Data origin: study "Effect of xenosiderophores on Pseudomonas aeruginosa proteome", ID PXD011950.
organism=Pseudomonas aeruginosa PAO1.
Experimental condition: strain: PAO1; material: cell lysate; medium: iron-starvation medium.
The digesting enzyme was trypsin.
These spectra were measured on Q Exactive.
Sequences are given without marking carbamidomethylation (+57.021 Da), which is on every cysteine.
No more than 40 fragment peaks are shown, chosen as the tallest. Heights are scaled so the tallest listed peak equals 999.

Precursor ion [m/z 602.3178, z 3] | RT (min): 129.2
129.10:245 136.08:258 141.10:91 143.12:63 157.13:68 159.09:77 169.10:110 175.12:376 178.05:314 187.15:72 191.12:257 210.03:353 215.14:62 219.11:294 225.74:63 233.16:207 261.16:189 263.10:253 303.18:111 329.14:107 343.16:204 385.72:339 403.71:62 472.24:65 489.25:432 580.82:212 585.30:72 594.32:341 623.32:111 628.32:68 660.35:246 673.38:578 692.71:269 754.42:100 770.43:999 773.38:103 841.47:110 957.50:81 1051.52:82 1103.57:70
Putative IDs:
1) FLLNDVFDAPALWQR	confident
PTMs: none
Theoretical neutral mass: 1803.9308 Da
Bond coverage: 8 of 14
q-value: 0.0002
Measured neutral mass: 1803.932 Da
Order taken from the database: F1-L2, L3-V6, F7-D8, A11-L12
Labelled peaks: [(175.12, "y1"), (303.18, "y2"), (489.25, "y3"), (673.38, "y5"), (770.43, "y6"), (385.72, "y6++"), (841.47, "y7"), (1103.57, "y9"), (261.16, "b2"), (585.30, "b5-H2O"), (233.16, "a2"), (141.10, "int(AP-CO)"), (169.10, "int(AP)"), (263.10, "int(FD)"), (329.14, "int(NDV)"), (343.16, "int(LND)"), (159.09, "immonium W")]